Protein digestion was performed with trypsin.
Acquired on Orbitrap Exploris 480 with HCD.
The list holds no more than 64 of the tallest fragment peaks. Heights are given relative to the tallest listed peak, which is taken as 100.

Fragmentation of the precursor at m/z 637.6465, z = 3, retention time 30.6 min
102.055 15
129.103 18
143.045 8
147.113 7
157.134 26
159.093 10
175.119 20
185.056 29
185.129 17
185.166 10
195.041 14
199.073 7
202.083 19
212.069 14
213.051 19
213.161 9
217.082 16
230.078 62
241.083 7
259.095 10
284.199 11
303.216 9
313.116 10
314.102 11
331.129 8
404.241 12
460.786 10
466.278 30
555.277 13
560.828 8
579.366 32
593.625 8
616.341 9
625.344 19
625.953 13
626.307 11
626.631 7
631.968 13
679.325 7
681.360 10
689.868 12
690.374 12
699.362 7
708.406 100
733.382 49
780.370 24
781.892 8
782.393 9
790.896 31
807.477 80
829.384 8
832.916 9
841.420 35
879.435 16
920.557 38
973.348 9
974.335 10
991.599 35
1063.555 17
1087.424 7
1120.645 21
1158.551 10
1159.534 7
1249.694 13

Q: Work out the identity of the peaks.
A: 102.06 (imm. E); 157.13 (int(AL-CO)); 175.12 (y1); 185.13 (int(AL)); 185.17 (int(LV-CO)); 199.07 (int(TD-H2O)); 202.08 (a2); 212.07 (b2-H2O); 213.05 (b2-NH3); 213.16 (int(LV)); 217.08 (int(TD)); 230.08 (b2); 241.08 (int(EE-H2O)); 259.10 (int(EE)); 284.20 (int(ALV)); 303.22 (y2); 313.12 (b3-H2O); 314.10 (b3-NH3); 331.13 (b3); 404.24 (y6++); 460.79 (y7++); 466.28 (y3); 560.83 (y9++); 579.37 (y4); 616.34 (y10-H2O++); 625.34 (y10++); 631.97 (precursor-NH3+++); 681.36 (y11-NH3++); 689.87 (y11++); 690.37 (y11++ isotope); 708.41 (y5); 733.38 (y12++); 781.89 (y13-H2O++); 782.39 (y13-NH3++); 790.90 (y13++); 807.48 (y6); 832.92 (y14-NH3++); 841.42 (y14++); 920.56 (y7); 973.35 (b9-H2O); 974.34 (b9-NH3); 991.60 (y8); 1087.42 (b10-NH3); 1120.65 (y9); 1249.69 (y10)

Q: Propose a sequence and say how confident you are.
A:
#1 DNTDSEEEALVEIYKR (prob. 0.90)

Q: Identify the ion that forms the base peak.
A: The ion observed at m/z 708.406 is y5. It represents the last 5 residues (EIYKR), charge 1+.

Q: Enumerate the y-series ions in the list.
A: y1, y2, y3, y4, y5, y6, y7, y8, y9, y10, y11, y12, y13 and y14.